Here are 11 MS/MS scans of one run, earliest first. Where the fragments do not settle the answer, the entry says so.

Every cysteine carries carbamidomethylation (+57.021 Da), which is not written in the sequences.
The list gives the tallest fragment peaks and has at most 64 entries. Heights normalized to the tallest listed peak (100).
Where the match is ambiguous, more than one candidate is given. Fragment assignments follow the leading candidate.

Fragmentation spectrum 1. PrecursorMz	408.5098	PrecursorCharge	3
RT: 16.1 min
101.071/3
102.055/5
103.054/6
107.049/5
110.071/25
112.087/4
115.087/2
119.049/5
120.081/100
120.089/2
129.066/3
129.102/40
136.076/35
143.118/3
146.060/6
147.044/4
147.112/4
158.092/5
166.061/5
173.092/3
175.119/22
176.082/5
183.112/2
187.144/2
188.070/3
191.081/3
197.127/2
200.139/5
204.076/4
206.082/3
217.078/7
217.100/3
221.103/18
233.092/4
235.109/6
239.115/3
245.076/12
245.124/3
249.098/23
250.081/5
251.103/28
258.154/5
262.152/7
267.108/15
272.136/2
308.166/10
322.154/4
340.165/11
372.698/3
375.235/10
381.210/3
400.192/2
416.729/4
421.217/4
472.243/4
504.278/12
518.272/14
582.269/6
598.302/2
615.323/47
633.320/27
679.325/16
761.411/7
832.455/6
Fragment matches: 175.119 = y(1) +R, 322.154 = y(2) +M(ox), 582.269 = y(4) +PY, 679.325 = y(5) +P, 340.165 = y(5)²⁺, 158.092 = y(1)-NH3, 258.154 = y(2)-CH4SO, 421.217 = y(3)-CH4SO, 518.272 = y(4)-CH4SO, 615.323 = y(5)-CH4SO, 308.166 = y(5)-CH4SO²⁺, 251.103 = a(2), 102.055 = immonium E, 110.071 = immonium H, 112.087 = immonium R-NH3, 136.076 = immonium Y
Call: DYEHPPYM(ox)R
Probability correct: 98%
Lower-ranked matches: none found
Calculated monoisotopic mass: 1222.5077 Da | Protein match: Pseudouridine synthase RsuA/RluA-like domain-containing protein (PTTT1_LOCUS44103, A0A8J9TBS2) | Protein positions: 109-117
Probable co-eluting peptide: FDEAKEELSR/3 at m/z 408.53, with 262.152 = y(2), 375.235 = y(3), 504.278 = y(4), 633.320 = y(5), 761.411 = y(6), 832.455 = y(7)

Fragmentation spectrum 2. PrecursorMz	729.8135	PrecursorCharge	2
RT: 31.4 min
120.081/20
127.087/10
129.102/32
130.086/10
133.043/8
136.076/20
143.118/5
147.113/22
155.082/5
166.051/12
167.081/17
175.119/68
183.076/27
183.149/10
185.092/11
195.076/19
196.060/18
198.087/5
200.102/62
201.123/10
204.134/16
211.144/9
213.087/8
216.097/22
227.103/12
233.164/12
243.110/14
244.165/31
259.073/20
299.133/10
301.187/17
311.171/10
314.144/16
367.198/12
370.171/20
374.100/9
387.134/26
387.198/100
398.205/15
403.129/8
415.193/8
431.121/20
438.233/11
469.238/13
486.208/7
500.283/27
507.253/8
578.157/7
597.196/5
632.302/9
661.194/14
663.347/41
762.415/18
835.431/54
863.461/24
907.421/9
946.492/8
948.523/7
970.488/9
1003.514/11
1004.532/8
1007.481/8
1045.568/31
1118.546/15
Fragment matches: 175.119 = y(1) +R, 387.198 = y(3) +PD, 500.283 = y(4) +I, 663.347 = y(5) +Y, 762.415 = y(6) +V, 863.461 = y(7) +T, 370.171 = y(3)-NH3, 1003.514 = y(9)-CH4SO, 1118.546 = y(10)-CH4SO, 213.087 = b(2)-CH4SO, 259.073 = b(2)-H2O, 374.100 = b(3)-H2O, 431.121 = b(4)-H2O, 578.157 = b(5)-H2O, 136.076 = immonium Y
Call: EM(ox)DGM(ox)TVYIPDR
Probability correct: 99%
Lower-ranked matches: none found
Calculated monoisotopic mass: 1457.6167 Da | Protein match: Uncharacterized protein (PHATRDRAFT_49464, B7GAP1) | Protein positions: 225-236
Probable co-eluting peptide: AQNTPLPSNVAYGK/2 at m/z 730.38, with 147.113 = y(1), 200.102 = b(2), 204.134 = y(2), 314.144 = b(3), 367.198 = y(3), 415.193 = b(4), 438.233 = y(4), 835.431 = y(8), 1045.568 = y(10)

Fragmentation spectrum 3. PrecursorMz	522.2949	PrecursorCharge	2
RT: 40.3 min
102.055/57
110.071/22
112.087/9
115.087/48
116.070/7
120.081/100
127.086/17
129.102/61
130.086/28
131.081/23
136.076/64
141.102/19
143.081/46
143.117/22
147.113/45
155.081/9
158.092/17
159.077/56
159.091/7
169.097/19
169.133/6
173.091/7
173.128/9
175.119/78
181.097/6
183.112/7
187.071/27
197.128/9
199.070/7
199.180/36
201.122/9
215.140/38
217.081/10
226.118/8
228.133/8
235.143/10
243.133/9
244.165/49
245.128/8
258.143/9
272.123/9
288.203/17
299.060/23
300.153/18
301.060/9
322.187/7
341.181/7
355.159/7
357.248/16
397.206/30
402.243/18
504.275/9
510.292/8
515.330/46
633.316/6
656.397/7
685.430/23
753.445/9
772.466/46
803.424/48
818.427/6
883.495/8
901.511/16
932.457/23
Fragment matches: 175.119 = y(1) +R, 288.203 = y(2) +L, 402.243 = y(3) +N, 515.330 = y(4) +I, 685.430 = y(6) +GI, 772.466 = y(7) +S, 901.511 = y(8) +E, 143.081 = b(2) +AA, 272.123 = b(3) +E, 158.092 = y(1)-NH3, 883.495 = y(8)-H2O, 115.087 = a(2), 258.143 = int SGI, 102.055 = immonium E, 112.087 = immonium R-NH3
Call: AAESGIINLR
Probability correct: 99%
Lower-ranked matches: none found
Calculated monoisotopic mass: 1042.5771 Da | Protein match: Ribosomal protein L16 (rpl16, F1DGP9) | Protein positions: 37-46

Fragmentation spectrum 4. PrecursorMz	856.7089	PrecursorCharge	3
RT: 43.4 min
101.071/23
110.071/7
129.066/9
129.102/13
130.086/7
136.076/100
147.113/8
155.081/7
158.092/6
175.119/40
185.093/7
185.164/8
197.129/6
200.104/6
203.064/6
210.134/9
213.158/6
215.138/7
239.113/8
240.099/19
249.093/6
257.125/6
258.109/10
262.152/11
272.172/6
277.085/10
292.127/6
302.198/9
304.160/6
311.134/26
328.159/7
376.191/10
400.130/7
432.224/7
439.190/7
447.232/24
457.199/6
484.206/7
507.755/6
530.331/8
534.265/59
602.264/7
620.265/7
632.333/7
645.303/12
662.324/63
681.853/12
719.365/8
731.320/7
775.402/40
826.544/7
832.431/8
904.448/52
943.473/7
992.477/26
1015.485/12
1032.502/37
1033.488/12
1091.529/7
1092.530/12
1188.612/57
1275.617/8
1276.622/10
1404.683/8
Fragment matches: 175.119 = y(1) +R, 262.152 = y(2) +S, 376.191 = y(3) +N, 447.232 = y(4) +A, 534.265 = y(5) +S, 662.324 = y(6) +Q, 775.402 = y(7) +I, 904.448 = y(8) +E, 1032.502 = y(9) +Q, 457.199 = b(4), 620.265 = b(5) +Y, 158.092 = y(1)-NH3, 645.303 = y(6)-NH3, 1015.485 = y(9)-NH3, 507.755 = y(9)-H2O²⁺, 311.134 = b(3)-H2O, 439.190 = b(4)-H2O, 602.264 = b(5)-H2O, 200.104 = int AQ, 240.099 = int QE-H2O, 257.125 = int QQ, 258.109 = int QE, 292.127 = int QY, 328.159 = int AQQ, 101.071 = immonium Q, 136.076 = immonium Y
Call: EAQQYSETTYDGYQEIQSANSR
Probability correct: 95%
Lower-ranked matches: none found
Calculated monoisotopic mass: 2567.1048 Da | Protein match: 4a-hydroxytetrahydrobiopterin dehydratase (PHATRDRAFT_31544, B7FRM1) | Protein positions: 975-996

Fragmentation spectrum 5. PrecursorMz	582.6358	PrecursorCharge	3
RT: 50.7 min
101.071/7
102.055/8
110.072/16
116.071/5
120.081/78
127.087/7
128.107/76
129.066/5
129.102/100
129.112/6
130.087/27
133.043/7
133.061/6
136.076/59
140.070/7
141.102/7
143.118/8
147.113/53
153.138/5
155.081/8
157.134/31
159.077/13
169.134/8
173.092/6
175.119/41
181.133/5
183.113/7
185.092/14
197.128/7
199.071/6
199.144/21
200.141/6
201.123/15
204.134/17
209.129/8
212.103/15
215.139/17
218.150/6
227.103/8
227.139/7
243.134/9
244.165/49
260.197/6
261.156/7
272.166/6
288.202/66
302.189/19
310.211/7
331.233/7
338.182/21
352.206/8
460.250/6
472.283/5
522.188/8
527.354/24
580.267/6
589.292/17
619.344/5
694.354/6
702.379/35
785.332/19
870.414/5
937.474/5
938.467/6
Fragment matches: 175.119 = y(1) +R, 288.202 = y(2) +L, 460.250 = y(4) +GD, 589.292 = y(5) +E, 702.379 = y(6) +L, 472.283 = y(8)²⁺ +LK, 212.103 = b(2)-H2O, 785.332 = b(7)-H2O, 101.071 = a(1), 102.055 = immonium E, 129.112 = immonium R
Call: QTLEESDLKLEGDLR
Probability correct: 90%
Lower-ranked matches: none found
Calculated monoisotopic mass: 1744.8843 Da | Protein match: Small ribosomal subunit protein uS13c (rps13, A0T0J8) | Protein positions: 58-72

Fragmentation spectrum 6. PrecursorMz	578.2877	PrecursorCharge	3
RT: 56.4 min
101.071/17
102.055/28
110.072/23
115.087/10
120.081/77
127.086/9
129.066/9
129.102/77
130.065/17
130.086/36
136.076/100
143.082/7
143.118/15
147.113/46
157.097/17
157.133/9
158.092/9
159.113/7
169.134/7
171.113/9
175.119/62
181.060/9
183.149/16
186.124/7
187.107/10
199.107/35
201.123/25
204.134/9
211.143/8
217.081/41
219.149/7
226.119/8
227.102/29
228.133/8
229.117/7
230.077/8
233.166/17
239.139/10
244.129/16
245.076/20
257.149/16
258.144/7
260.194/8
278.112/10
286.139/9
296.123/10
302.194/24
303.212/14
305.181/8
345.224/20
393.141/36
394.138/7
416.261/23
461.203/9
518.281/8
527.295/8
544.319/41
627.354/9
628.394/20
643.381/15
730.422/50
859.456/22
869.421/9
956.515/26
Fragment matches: 175.119 = y(1) +R, 345.224 = y(3) +GI, 416.261 = y(4) +A, 544.319 = y(5) +Q, 643.381 = y(6) +V, 730.422 = y(7) +S, 859.456 = y(8) +E, 956.515 = y(9) +P, 278.112 = b(2) +YN, 393.141 = b(3) +D, 158.092 = y(1)-NH3, 527.295 = y(5)-NH3, 286.139 = int DIG, 101.071 = immonium Q, 102.055 = immonium E, 136.076 = immonium Y
Call: YNDIGDVPESVQAGIR
Probability correct: 99%
Lower-ranked matches: none found
Calculated monoisotopic mass: 1731.8428 Da | Protein match: inorganic diphosphatase (PTTT1_LOCUS15833, A0A8J9S6N0) | Protein positions: 118-133

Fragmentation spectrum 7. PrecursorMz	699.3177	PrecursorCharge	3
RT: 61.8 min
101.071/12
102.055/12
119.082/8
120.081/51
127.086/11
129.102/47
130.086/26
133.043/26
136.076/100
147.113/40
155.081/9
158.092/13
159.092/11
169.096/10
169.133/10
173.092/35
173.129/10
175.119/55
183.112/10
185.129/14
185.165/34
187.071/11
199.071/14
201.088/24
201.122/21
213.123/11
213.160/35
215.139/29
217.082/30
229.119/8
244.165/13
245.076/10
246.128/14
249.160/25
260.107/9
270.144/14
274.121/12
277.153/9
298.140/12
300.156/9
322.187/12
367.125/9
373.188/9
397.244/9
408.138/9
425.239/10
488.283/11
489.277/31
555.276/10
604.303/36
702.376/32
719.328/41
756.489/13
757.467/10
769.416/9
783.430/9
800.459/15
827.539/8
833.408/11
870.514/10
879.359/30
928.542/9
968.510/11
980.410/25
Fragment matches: 175.119 = y(1) +R, 489.277 = y(4) +TNV, 604.303 = y(5) +D, 719.328 = y(6) +D, 879.359 = y(7) +C, 980.410 = y(8) +T, 217.082 = b(2) +DT, 158.092 = y(1)-NH3, 199.071 = b(2)-H2O, 298.140 = b(3)-H2O, 300.156 = int LAD, 373.188 = int VCI, 102.055 = immonium E, 133.043 = immonium C(cam)
Call: DTVCIVLADETCDDTNVR
Probability correct: 90%
Lower-ranked matches: none found
Calculated monoisotopic mass: 2094.9198 Da | Protein match: Cell division cycle protein 48 (hCdc48, B5Y3R0) | Protein positions: 64-81

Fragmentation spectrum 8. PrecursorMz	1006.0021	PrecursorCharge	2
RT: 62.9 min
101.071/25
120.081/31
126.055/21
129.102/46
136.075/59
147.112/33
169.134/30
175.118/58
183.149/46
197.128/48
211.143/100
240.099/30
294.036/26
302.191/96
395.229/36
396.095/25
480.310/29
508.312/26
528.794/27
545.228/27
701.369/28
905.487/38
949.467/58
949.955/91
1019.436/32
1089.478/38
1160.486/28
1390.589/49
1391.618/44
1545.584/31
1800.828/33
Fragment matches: 175.118 = y(1) +R, 1089.478 = y(9), 1390.589 = y(12) +ETA, 1800.828 = y(16), 949.467 = y(17)²⁺ +P, 211.143 = b(2) +LP, 395.229 = b(4) +PS, 508.312 = b(5) +L, 545.228 = y(4)-NH3, 183.149 = a(2), 101.071 = immonium Q
Call: LPPSLLETAAAQQEEEER
Probability correct: 90%
Lower-ranked matches: none found
Calculated monoisotopic mass: 2009.9906 Da | Protein match: U6 snRNA-associated Sm-like protein LSm4 (LSM4, A0A8J9X3G7) | Protein positions: 71-88

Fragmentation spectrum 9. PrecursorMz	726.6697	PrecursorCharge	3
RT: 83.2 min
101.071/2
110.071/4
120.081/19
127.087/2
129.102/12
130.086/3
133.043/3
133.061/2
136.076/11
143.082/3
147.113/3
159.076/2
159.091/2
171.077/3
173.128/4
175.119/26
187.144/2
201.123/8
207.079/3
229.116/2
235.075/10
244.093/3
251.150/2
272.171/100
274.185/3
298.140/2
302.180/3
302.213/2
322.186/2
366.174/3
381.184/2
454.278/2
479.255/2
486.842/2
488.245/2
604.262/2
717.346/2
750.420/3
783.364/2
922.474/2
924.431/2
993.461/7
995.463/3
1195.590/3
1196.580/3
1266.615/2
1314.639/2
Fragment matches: 175.119 = y(1) +R, 272.171 = y(2) +P, 750.420 = y(6), 922.474 = y(8) +GD, 1195.590 = y(10) +CL, 1266.615 = y(11) +A, 235.075 = b(2) +M(ox)S, 171.077 = b(2)-CH4SO, 207.079 = a(2), 173.128 = int TV-CO, 201.123 = int TV, 229.116 = int DL, 244.093 = int DQ, 251.150 = int LH, 366.174 = int DLH, 101.071 = immonium Q, 110.071 = immonium H, 120.081 = immonium F, 133.043 = immonium C(cam)
Call: M(ox)SSDQFTVACLGDLHLDPR
Probability correct: 90%
Lower-ranked matches: none found
Calculated monoisotopic mass: 2176.9881 Da | Protein match: Calcineurin-like phosphoesterase domain-containing protein (PTTT1_LOCUS41649, A0A8J9SC46) | Protein positions: 35-53

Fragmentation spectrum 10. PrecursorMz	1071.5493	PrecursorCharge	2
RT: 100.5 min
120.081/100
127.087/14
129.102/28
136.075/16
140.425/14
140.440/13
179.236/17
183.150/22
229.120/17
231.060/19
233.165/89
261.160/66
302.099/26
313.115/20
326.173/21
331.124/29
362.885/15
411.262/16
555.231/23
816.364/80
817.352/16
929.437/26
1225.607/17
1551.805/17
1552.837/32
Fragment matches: 816.364 = y(7), 929.437 = y(8) +I, 1551.805 = y(14), 261.160 = b(2) +FL, 129.102 = y(1)-H2O, 233.165 = a(2), 229.120 = int ID, 326.173 = int DPI, 331.124 = int AGSD, 120.081 = immonium F
Call: FLAGSDPIDILAIGSCHIDK
Probability correct: 60%
Lower-ranked matches: none found

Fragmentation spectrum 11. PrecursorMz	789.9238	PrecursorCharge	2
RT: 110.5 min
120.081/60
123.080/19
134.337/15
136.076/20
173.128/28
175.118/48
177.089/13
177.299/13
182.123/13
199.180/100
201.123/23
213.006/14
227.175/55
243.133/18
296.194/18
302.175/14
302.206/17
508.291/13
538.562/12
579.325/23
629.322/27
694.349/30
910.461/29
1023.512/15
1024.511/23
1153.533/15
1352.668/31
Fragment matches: 175.118 = y(1) +R, 508.291 = y(4) +FSV, 579.325 = y(5) +A, 694.349 = y(6) +D, 1023.512 = y(9) +TLD, 1352.668 = y(12) +SLE, 227.175 = b(2) +LL, 296.194 = b(3)-H2O, 199.180 = a(2), 173.128 = int LS-CO, 201.123 = int LS, 243.133 = int LE, 120.081 = immonium F
Call: LLSLETLDDAFSVR
Probability correct: 90%
Lower-ranked matches: none found
Calculated monoisotopic mass: 1577.8301 Da | Protein match: Uncharacterized protein (PHATRDRAFT_45479, B7FXU4) | Protein positions: 201-214

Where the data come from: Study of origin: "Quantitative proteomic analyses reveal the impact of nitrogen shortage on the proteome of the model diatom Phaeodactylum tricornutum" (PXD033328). The sample under study is from Phaeodactylum tricornutum. The study provides a reference proteome of the model diatom Phaeodactylum tricornutum under nitrogen shortage. Cells were grown for 7 days in triplicate flasks in nitrogen-rich (10N10P) or nitrate-free (00N10P) artificial seawater medium, and proteomes were compared by label-free quantitative proteomics. Sample details: strain: Pt1 CCMP2561; material: cells; time: 7 days. Digestion enzyme: trypsin. The instrument was Q Exactive HF, and the fragmentation method was HCD.